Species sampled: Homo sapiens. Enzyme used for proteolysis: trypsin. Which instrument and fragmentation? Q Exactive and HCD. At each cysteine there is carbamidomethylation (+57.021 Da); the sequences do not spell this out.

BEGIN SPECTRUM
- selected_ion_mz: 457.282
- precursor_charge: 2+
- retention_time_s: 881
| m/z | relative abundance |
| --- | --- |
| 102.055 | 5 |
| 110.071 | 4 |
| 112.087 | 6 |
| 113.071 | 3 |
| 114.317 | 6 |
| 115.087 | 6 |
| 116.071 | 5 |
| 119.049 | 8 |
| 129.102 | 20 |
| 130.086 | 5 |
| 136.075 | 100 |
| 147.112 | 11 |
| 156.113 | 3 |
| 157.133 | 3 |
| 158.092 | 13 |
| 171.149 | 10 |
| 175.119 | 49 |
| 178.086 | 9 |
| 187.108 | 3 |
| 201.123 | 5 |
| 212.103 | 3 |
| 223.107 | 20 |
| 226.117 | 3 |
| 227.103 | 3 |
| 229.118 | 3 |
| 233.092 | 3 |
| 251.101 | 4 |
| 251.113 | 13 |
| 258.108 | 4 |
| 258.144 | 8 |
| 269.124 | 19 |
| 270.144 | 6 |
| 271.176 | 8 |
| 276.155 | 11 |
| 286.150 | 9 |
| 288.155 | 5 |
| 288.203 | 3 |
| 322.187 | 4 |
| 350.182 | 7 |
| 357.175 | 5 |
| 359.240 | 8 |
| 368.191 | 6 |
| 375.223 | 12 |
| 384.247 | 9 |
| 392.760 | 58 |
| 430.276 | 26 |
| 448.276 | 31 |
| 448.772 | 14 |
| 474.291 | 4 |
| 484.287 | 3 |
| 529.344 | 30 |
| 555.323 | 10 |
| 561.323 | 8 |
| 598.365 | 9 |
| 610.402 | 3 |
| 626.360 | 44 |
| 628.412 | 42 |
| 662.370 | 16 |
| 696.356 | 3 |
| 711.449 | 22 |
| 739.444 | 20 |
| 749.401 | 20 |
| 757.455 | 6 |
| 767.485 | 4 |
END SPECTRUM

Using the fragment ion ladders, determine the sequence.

Precursor m/z = 457.282, charge = 2+, neutral mass = 912.549 Da.

Reading the y ions from the C-terminus, with water plus a proton (19.018) as the start:
y1 175.119: +156.101 = R
y2 288.203: +113.084 = L/I
y3 359.240: +71.037 = A
y4 430.276: +71.036 = A
y5 529.344: +99.068 = V
y6 628.412: +99.068 = V
Subtracting the last y ion from MH+: 285.14 = a mass that would fit E + R, or V + W

Reading the b ions from the N-terminus, with a proton (1.007) as the start:
b2 286.150: +285.143 = a mass that would fit E + R, or V + W
b4 484.287: +198.137 = a gap consistent with V + V
b5 555.323: +71.036 = A
b6 626.360: +71.037 = A
b7 739.444: +113.084 = L/I
Remainder from the last b ion to MH+ minus water: 156.10 = R

These steps get as far as [gap 285.143]VVAALR, leaving the gaps open. L stands for leucine or isoleucine, which have the same mass.

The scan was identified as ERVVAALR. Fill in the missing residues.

285.143: ER, 285.144 by calculation
Total: 912.550 Da calculated, 912.549 Da from the precursor.

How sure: 0.99
Ion assignments: 102.055 [a1], 112.087 [imm(R-NH3)], 158.092 [y1-NH3], 175.119 [y1], 269.124 [b2-NH3], 271.176 [y2-NH3], 286.150 [b2], 288.203 [y2], 359.240 [y3], 368.191 [b3-NH3], 384.247 [y7-NH3++], 392.760 [y7++], 430.276 [y4], 448.276 [precursor-H2O++], 448.772 [precursor-NH3++], 484.287 [b4], 529.344 [y5], 555.323 [b5], 598.365 [a6], 626.360 [b6], 628.412 [y6], 711.449 [a7], 739.444 [b7], 767.485 [y7-NH3]